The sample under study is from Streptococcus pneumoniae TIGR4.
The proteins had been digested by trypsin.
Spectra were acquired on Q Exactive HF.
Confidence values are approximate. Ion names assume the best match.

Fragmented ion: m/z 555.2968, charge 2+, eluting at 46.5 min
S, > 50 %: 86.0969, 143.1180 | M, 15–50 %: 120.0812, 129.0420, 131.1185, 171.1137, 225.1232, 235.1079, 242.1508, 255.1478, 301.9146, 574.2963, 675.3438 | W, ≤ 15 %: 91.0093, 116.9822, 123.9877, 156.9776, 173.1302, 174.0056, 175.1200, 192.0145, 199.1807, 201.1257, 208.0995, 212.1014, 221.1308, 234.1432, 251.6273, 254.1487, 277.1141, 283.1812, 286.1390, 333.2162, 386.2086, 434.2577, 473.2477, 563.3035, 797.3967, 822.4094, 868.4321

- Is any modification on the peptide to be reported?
  None.

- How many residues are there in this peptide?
  It has 10 residues.

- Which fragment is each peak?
  m/z 234.1432: y2+
m/z 333.2162: y3+
m/z 434.2577: y4+
m/z 563.3035: y5+
m/z 797.3967: y7+
m/z 868.4321: y8+
m/z 242.1508: b2+
m/z 225.1232: b2-NH3+
m/z 86.0969: imm L/I
m/z 120.0812: imm F

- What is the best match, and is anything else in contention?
    LQASFETVSK (confidence 99%)